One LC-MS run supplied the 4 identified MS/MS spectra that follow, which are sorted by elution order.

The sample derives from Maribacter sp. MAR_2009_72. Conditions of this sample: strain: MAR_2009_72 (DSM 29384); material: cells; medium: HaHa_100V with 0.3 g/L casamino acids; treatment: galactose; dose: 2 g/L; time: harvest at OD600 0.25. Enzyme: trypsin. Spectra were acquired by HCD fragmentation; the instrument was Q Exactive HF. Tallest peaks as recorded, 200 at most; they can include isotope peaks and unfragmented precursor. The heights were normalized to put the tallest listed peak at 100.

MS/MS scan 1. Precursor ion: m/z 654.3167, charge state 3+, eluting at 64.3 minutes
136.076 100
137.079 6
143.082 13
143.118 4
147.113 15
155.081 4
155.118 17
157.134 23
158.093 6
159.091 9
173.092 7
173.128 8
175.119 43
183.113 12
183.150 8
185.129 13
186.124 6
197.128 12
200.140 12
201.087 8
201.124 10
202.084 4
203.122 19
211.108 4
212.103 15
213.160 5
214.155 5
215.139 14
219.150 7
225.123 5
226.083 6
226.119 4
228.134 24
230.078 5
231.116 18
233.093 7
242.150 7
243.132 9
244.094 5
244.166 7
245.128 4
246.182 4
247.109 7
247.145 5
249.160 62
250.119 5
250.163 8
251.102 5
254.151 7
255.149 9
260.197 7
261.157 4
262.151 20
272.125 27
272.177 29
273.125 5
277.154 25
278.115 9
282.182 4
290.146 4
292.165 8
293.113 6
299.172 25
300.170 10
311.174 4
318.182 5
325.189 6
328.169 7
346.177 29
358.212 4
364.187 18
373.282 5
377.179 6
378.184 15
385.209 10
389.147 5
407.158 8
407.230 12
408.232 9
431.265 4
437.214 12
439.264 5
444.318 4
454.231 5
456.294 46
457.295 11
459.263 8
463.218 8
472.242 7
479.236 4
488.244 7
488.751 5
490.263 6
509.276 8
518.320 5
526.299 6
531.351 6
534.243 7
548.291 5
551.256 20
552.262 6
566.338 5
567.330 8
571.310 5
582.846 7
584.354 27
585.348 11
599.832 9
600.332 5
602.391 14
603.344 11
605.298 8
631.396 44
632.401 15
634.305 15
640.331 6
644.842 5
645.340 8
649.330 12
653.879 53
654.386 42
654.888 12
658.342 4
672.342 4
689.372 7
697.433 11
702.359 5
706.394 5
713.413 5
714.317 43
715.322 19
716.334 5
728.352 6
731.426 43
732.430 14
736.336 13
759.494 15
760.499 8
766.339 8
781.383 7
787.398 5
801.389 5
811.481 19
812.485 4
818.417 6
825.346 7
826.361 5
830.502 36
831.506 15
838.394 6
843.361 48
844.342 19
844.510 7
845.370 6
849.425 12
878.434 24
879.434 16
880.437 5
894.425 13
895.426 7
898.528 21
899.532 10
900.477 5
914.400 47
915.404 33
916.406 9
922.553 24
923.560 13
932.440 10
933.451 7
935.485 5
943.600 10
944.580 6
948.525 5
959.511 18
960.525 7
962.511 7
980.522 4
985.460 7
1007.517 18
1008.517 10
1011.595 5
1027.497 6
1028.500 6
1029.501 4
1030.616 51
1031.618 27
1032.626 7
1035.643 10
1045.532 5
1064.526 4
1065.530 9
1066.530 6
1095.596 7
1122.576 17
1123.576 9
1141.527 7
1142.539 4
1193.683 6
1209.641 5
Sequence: LNALNYENLAEYNFDR via the M+2 peak
Confidence: 0.99
Next best: none
Residues whose order the peaks leave open: L1-N2, L4-N5, Y6-E7
Peak assignments:
175.119 → y(1)
290.146 → y(2)
437.214 → y(3)
551.256 → y(4)
714.317 → y(5)
843.361 → y(6)
914.400 → y(7)
1141.527 → y(9)
228.134 → b(2)
299.172 → b(3)
526.299 → b(5)
932.440 → b(8)
1045.532 → b(9)
158.093 → y(1)-17
825.346 → y(6)-18
211.108 → b(2)-17
509.276 → b(5)-17
672.342 → b(6)-17
1028.500 → b(9)-17
200.140 → a(2)
389.147 → internal-NYE-18
407.158 → internal-NYE
136.076 → Imm-Y
137.079 → Imm-Y isotope
552.262 → y(4) isotope
715.322 → y(5) isotope
915.404 → y(7) isotope
916.406 → y(7) 2nd isotope
933.451 → b(8) isotope
1029.501 → b(9)-17 isotope
1142.539 → y(9) isotope

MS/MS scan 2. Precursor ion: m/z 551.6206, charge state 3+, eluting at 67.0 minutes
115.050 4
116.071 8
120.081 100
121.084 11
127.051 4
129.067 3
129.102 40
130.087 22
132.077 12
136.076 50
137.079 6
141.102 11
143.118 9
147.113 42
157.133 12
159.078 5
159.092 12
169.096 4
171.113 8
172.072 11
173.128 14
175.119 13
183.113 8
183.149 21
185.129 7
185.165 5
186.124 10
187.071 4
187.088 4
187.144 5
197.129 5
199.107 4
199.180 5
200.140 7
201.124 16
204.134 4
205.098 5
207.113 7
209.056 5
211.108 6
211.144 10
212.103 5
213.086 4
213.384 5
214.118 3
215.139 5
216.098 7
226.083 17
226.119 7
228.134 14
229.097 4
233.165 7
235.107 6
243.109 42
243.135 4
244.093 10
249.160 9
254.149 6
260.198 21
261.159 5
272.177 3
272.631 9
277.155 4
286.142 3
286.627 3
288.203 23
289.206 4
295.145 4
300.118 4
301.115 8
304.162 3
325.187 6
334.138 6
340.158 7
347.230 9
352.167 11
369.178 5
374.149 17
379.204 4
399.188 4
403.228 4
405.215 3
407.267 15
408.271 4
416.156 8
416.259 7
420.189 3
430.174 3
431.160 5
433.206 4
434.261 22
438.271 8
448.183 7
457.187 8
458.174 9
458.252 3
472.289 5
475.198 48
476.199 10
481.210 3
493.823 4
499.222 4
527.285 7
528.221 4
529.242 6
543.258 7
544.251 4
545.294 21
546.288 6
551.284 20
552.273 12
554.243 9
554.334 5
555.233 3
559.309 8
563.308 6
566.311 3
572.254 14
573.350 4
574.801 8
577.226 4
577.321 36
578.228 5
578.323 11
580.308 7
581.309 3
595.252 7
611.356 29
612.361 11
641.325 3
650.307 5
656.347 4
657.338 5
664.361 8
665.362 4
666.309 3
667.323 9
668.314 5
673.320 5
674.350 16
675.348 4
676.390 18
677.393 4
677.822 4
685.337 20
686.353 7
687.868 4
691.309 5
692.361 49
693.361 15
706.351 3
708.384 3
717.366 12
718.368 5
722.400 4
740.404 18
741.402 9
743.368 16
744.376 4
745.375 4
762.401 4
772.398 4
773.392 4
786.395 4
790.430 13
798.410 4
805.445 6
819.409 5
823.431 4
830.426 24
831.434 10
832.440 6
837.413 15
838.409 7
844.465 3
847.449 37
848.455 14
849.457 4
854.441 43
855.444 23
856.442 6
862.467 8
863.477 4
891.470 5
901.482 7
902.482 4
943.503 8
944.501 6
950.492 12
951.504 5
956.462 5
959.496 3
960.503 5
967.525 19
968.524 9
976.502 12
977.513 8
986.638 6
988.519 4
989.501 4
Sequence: NQMTPILNEGFFIK via the M+1 peak
Confidence: 0.99
Next best: none
Residues whose order the peaks leave open: N1-Q2
Peak assignments:
147.113 → y(1)
260.198 → y(2)
407.267 → y(3)
204.134 → y(3)(2+)
554.334 → y(4)
611.356 → y(5)
740.404 → y(6)
854.441 → y(7)
967.525 → y(8)
243.109 → b(2)
374.149 → b(3)
475.198 → b(4)
572.254 → b(5)
685.337 → b(6)
129.102 → y(1)-18
130.087 → y(1)-17
837.413 → y(7)-17
950.492 → y(8)-17
226.083 → b(2)-17
457.187 → b(4)-18
458.174 → b(4)-17
554.243 → b(5)-18
667.323 → b(6)-18
668.314 → b(6)-17
657.338 → a(6)
301.115 → internal-NEG
334.138 → internal-EGF
352.167 → internal-GFF
438.271 → internal-PILN
448.183 → internal-NEGF
481.210 → internal-EGFF
120.081 → Imm-F
121.084 → Imm-F isotope
408.271 → y(3) isotope
476.199 → b(4) isotope
612.361 → y(5) isotope
741.402 → y(6) isotope
838.409 → y(7)-17 isotope
855.444 → y(7) isotope
856.442 → y(7) 2nd isotope
951.504 → y(8)-17 isotope
968.524 → y(8) isotope

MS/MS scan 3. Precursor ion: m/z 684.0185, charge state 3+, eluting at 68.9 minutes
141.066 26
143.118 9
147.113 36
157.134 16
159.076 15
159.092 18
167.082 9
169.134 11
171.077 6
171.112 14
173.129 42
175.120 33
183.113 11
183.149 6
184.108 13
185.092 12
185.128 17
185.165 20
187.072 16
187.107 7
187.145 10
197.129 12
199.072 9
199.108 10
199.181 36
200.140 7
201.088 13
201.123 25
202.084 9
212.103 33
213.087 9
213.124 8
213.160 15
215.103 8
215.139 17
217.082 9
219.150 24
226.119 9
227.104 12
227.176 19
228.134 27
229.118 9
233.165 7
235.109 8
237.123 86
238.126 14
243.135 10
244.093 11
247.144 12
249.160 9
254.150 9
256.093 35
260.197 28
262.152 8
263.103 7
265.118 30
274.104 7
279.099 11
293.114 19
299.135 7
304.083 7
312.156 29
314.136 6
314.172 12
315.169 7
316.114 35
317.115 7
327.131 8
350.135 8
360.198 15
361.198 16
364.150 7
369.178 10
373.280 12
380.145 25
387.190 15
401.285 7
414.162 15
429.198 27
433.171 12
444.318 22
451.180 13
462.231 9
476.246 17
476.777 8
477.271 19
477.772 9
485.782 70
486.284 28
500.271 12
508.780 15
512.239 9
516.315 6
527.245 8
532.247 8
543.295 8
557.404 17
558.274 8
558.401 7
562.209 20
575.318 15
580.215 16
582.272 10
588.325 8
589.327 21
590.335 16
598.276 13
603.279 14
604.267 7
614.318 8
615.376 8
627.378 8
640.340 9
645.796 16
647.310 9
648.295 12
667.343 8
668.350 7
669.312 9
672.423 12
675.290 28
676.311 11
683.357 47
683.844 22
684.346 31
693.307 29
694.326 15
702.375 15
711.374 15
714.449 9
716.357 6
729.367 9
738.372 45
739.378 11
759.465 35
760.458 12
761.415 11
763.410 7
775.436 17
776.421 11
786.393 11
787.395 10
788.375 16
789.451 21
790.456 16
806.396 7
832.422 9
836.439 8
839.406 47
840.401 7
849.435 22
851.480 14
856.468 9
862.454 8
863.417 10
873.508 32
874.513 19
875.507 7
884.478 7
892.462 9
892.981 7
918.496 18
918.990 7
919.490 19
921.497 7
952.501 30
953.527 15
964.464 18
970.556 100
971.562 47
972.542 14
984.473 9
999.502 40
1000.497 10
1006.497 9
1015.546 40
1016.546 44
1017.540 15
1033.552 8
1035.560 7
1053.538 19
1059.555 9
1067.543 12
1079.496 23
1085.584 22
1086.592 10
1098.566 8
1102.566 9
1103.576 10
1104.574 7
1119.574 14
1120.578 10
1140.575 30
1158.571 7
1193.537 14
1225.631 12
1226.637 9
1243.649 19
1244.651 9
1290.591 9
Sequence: TYDAELIGTDPNSDIALLK via the M+1 peak
Confidence: 0.99
Next best: none
Residues whose order the peaks leave open: T1-Y2, E5-L6
Peak assignments:
147.113 → y(1)
260.197 → y(2)
373.280 → y(3)
187.145 → y(3)(2+)
444.318 → y(4)
557.404 → y(5)
672.423 → y(6)
759.465 → y(7)
873.508 → y(8)
970.556 → y(9)
485.782 → y(9)(2+)
1085.584 → y(10)
543.295 → y(10)(2+)
1243.649 → y(12)
265.118 → b(2)
380.145 → b(3)
451.180 → b(4)
693.307 → b(6)
806.396 → b(7)
863.417 → b(8)
964.464 → b(9)
1079.496 → b(10)
1290.591 → b(12)
856.468 → y(8)-17
953.527 → y(9)-17
476.777 → y(9)-18(2+)
477.271 → y(9)-17(2+)
1225.631 → y(12)-18
433.171 → b(4)-18
562.209 → b(5)-18
675.290 → b(6)-18
788.375 → b(7)-18
237.123 → a(2)
256.093 → internal-GTD-18
274.104 → internal-GTD
299.135 → internal-PNS
314.136 → internal-TDP
314.172 → internal-AEL
316.114 → internal-DAE
327.131 → internal-DPN
350.135 → internal-YDA
387.190 → internal-IGTD
414.162 → internal-DPNS
429.198 → internal-DAEL
527.245 → internal-PNSDI
238.126 → a(2) isotope
317.115 → internal-DAE isotope
477.772 → y(9)-17(2+) isotope
486.284 → y(9)(2+) isotope
874.513 → y(8) isotope
971.562 → y(9) isotope
1086.592 → y(10) isotope
1226.637 → y(12)-18 isotope
1244.651 → y(12) isotope

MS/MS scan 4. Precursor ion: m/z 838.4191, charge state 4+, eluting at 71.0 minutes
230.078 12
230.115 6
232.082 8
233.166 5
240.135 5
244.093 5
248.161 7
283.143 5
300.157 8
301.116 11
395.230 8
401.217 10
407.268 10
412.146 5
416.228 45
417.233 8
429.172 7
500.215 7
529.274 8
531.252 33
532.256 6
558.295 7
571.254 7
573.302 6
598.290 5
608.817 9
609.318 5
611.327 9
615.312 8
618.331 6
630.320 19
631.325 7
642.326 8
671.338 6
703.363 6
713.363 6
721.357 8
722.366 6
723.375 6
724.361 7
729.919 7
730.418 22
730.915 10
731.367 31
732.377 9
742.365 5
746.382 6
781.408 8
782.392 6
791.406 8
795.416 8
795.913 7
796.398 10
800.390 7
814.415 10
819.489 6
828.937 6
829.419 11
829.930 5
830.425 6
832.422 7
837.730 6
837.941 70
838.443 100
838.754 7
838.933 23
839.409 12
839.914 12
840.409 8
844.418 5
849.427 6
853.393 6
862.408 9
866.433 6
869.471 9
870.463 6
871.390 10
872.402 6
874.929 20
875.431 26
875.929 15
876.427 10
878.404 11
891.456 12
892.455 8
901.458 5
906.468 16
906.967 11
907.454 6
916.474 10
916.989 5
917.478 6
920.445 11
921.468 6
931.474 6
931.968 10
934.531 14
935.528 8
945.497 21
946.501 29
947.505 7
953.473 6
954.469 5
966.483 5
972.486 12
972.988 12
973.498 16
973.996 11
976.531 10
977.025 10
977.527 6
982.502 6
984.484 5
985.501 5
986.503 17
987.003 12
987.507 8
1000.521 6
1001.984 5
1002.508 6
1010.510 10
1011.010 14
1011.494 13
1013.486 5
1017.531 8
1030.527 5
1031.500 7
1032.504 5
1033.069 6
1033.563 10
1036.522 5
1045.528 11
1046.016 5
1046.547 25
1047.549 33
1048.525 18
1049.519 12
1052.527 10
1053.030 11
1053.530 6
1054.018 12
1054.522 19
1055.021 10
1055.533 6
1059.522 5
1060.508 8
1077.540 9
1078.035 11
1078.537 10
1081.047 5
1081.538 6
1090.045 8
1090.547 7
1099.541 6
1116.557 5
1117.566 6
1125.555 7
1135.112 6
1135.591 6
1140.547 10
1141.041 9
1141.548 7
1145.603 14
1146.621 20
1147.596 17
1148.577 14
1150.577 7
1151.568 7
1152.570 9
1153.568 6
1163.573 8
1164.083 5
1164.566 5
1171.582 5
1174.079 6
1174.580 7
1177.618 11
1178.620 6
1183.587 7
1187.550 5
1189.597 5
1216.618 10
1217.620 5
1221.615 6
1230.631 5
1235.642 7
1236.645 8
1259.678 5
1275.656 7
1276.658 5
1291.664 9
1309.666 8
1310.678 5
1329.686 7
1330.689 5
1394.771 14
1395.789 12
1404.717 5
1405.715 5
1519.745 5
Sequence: GGDAQAAQTAIDAASGTIASADEKVQAQYYFTK via the M+3 peak
Confidence: 0.85
Next best: none
Residues whose order the peaks leave open: G1-D3, Q8-A10, D12-A14, G16-T17, A19-A21, T32-K33
Peak assignments:
248.161 → y(2)
395.230 → y(3)
558.295 → y(4)
721.357 → y(5)
849.427 → y(6)
920.445 → y(7)
1048.525 → y(8)
1147.596 → y(9)
1275.656 → y(10)
1404.717 → y(11)
1519.745 → y(12)
874.929 → y(15)(2+)
931.474 → y(16)(2+)
1010.510 → y(18)(2+)
1054.018 → y(19)(2+)
230.078 → b(3)
301.116 → b(4)
429.172 → b(5)
500.215 → b(6)
571.254 → b(7)
871.390 → b(10)
984.484 → b(11)
1150.577 → b(25)(2+)
1031.500 → y(8)-17
866.433 → y(15)-17(2+)
973.498 → y(17)-17(2+)
1001.984 → y(18)-17(2+)
1045.528 → y(19)-17(2+)
1081.047 → y(20)-17(2+)
1116.557 → y(21)-17(2+)
1174.079 → y(22)-17(2+)
412.146 → b(5)-17
853.393 → b(10)-18
966.483 → b(11)-18
722.366 → y(5) isotope
723.375 → y(5) 2nd isotope
875.431 → y(15)(2+) isotope
875.929 → y(15)(2+) 2nd isotope
876.427 → y(15)(2+) 3rd isotope
931.968 → y(16)(2+) isotope
973.996 → y(17)-17(2+) isotope
1011.010 → y(18)(2+) isotope
1032.504 → y(8)-17 isotope
1049.519 → y(8) isotope
1054.522 → y(19)(2+) isotope
1055.021 → y(19)(2+) 2nd isotope
1174.580 → y(22)-17(2+) isotope
1276.658 → y(10) isotope
1405.715 → y(11) isotope